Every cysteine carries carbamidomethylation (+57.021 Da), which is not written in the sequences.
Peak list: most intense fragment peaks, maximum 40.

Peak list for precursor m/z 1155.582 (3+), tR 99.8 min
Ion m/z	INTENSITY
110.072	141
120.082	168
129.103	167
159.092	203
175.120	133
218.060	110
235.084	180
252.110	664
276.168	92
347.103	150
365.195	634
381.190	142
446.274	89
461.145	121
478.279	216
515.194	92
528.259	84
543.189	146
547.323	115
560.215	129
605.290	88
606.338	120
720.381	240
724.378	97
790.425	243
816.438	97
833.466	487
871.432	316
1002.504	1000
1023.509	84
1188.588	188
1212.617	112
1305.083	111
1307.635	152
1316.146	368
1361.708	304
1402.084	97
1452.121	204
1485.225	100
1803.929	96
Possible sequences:
1) NHLIQNIPGFWGQAFQNHPQLASFLNSQEK selected as M+1	fairly high, 90%
Modified residues: none | Chemical formula: C158H231N45O44 | Calculated mass: 3462.7222 Da | Intensity explained: 55% | Bond coverage: 9 of 29 | Order not shown by the fragments: N1-H2, P8-H18, P19-L21, A22-L25, N26-K30
Fragment annotation: 110.072 imm H, 120.082 imm F, 129.103 y(1)-18, 159.092 imm W, 235.084 b(2)-17, 252.110 b(2), 365.195 b(3), 478.279 b(4), 605.290 y(5), 606.338 b(5), 720.381 b(6), 816.438 b(7)-17, 833.466 b(7), 1023.509 y(9), 1212.617 b(21)-17^2+, 1307.635 y(23)-17^2+, 1316.146 y(23)^2+, 1361.708 y(12), 1485.225 y(26)-17^2+

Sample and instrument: The material is from Homo sapiens. Sample conditions: material: bladder tissue; method: LC-MS/MS, Q Exactive HF. enzyme=trypsin. The fragmentation method was HCD.